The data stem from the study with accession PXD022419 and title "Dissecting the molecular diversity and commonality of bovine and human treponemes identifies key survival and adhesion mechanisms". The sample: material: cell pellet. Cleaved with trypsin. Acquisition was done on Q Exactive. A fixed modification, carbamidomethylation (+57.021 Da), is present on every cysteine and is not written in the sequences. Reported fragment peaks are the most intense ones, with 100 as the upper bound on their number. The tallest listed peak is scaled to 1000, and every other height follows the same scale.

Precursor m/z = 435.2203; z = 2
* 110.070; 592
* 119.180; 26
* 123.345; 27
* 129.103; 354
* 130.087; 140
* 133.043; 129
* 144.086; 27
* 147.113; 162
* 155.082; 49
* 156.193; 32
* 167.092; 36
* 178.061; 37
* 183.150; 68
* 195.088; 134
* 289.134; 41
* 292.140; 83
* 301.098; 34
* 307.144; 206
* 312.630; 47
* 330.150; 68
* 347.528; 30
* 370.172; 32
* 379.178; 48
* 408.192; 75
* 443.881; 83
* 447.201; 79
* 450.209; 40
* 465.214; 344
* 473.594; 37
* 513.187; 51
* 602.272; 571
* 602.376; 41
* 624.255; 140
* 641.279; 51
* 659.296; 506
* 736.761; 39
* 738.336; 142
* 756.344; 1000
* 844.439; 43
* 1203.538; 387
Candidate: LPGHGTCK, probability 99%
Mods: only the fixed ones
Monoisotopic mass: 868.4225 Da
Precursor error: +4.0 ppm
Explained intensity: 81%
Bonds covered: 7 of 7
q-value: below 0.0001
Peak identities:
y1 147.113
y2 307.144
y3 408.192
y4 465.214
y5 602.272
y6 659.296
y6 2+ 330.150
y7 756.344
y1-H2O 129.103
y1-NH3 130.087
y2-H2O 289.134
y4-H2O 447.201
y6-H2O 641.279
y7-H2O 738.336
a2 183.150
PG internal 155.082
GH-CO internal 167.092
GH internal 195.088
PGH internal 292.140
PGHGT internal 450.209
imm H 110.070
imm C(cam) 133.043